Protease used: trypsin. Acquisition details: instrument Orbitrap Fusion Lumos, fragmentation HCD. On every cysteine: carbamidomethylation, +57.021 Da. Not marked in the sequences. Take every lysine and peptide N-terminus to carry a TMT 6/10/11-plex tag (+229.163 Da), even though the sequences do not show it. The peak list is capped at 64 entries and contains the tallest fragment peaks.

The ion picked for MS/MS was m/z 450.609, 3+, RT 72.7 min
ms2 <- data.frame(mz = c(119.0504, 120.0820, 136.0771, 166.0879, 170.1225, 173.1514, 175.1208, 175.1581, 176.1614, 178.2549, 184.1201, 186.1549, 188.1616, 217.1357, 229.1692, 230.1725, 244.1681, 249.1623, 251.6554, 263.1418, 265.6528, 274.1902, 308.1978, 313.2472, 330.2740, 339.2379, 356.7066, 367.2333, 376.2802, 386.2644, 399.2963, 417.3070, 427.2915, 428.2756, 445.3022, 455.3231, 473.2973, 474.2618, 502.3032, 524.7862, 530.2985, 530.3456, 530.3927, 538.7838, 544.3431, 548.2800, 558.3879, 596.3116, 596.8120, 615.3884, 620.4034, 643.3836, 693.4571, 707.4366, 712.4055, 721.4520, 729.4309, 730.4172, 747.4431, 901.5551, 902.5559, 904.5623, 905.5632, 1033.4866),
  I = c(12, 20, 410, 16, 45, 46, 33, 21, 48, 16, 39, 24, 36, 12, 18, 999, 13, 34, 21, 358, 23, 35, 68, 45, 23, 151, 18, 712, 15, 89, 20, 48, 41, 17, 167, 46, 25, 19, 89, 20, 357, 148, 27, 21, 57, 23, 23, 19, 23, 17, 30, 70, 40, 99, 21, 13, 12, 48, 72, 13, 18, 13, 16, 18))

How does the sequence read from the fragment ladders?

For the precursor at m/z 450.609 in charge state 3+, the neutral mass is 1348.805 Da.

y ladder (C-terminus first), start = water + proton (19.018):
y1 166.0879: +147.0701 = F
y2 263.1418: +97.0539 = P
y3 620.4034: +357.2616 = K(+229.16)
y4 707.4366: +87.0332 = S
MH+ - last y ion: 642.38 = a gap that this step does not resolve

With a proton (1.007) as the starting point, the b ladder from the N-terminus reads:
b1 367.2333: +366.2260 = H with the terminal +229.16
b2 530.2985: +163.0652 = Y
b3 643.3836: +113.0851 = L/I
b4 730.4172: +87.0336 = S
MH+ minus water minus the last b ion: 601.38 = a gap that this step does not resolve

The sequence assigned to this spectrum is HYISKPF, and its computed mass is 1348.791 Da. Caveat: nothing in these steps tells L from I.

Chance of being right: 0.98
Fragment matches: {"166.09": "y(1)", "263.14": "y(2)", "620.40": "y(3)", "707.44": "y(4)", "367.23": "b(1)", "184.12": "b(1) 2+", "530.30": "b(2)", "265.65": "b(2) 2+", "643.38": "b(3)", "730.42": "b(4)", "544.34": "b(5) 2+", "712.41": "b(4)-H2O", "356.71": "b(4)-H2O 2+", "339.24": "a(1)", "502.30": "a(2)", "615.39": "a(3)", "417.31": "internal SK-CO", "427.29": "internal SK-H2O", "445.30": "internal SK", "455.32": "internal KP", "558.39": "internal ISK", "721.45": "internal YISK", "120.08": "Imm-F", "136.08": "Imm-Y", "230.17": "whole tag"}